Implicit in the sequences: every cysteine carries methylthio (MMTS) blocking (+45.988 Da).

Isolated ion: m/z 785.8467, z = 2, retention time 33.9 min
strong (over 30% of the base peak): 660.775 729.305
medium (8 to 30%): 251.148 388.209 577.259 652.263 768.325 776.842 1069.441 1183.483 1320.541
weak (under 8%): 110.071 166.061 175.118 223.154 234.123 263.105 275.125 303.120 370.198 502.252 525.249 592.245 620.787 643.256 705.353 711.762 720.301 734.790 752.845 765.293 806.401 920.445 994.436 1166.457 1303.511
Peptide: IHHNCNTKPGCVR, 99%
Molecular formula: C62H103N23O17S4; Calculated mass: 1569.6785 Da; Precursor mass error: +0.2 ppm; Bond coverage: 9 of 12; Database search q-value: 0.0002; Neutral mass: 1569.679 Da; Order not fixed by the main ion series: P9-V12
Assigned peaks:
110.07  Imm-H
175.12  y1
223.15  a2
251.15  b2
275.13  int. HH
370.20  b3-H2O
388.21  b3
502.25  b4
577.26  y5
592.25  y10^2+
652.26  y11-NH3^2+
660.78  y11^2+
705.35  y6
720.30  y12-H2O^2+
729.31  y12^2+
765.29  b6
776.84  parent-H2O^2+
806.40  y7
920.45  y8
994.44  b8
1069.44  y9
1166.46  y10-NH3
1183.48  y10
1303.51  y11-NH3
1320.54  y11

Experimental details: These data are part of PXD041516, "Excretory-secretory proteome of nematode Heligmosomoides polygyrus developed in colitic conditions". The sample was prepared from Heligmosomoides polygyrus bakeri. Sample conditions: material: excretory-secretory products; time: L4 stage (6 days post infection). Digestion protease: trypsin. Instrument used: LTQ Orbitrap Elite.